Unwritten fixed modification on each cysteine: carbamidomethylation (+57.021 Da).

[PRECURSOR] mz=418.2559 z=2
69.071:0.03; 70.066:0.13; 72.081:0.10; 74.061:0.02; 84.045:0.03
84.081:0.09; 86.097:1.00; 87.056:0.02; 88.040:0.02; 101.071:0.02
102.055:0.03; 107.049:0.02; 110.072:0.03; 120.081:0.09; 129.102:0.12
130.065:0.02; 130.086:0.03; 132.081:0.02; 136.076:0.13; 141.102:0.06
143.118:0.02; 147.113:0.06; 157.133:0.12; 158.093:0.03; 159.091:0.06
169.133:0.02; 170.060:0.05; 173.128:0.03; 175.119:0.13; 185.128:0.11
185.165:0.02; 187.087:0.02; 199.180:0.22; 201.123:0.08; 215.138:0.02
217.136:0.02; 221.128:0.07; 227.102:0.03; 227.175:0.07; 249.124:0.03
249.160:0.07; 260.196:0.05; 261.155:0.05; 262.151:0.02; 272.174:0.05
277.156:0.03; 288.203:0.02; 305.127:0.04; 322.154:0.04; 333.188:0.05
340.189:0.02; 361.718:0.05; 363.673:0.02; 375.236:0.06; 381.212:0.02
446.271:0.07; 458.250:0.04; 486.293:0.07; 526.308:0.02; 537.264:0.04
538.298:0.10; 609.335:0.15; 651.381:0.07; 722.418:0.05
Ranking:
  IAIYLSR (75%)
  LLYLSAR (25%)
Precursor neutral mass: 834.497 Da
Explained peaks (first sequence):
ion	m/z
Imm-L/I	86.097
Imm-Y	136.076
a(2)	157.133
y(1)-NH3	158.093
int LS-CO	173.128
y(1)	175.119
b(2)	185.128
int LS	201.123
int IY-CO	249.160
y(2)	262.151
int IY	277.156
y(6)(2+)	361.718
y(3)	375.236
y(4)	538.298
y(5)	651.381
y(6)	722.418

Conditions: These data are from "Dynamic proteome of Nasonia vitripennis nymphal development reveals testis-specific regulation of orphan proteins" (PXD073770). The biological material was derived from Nasonia vitripennis. The protease here was trypsin. The instrument in this experiment was Q Exactive HF.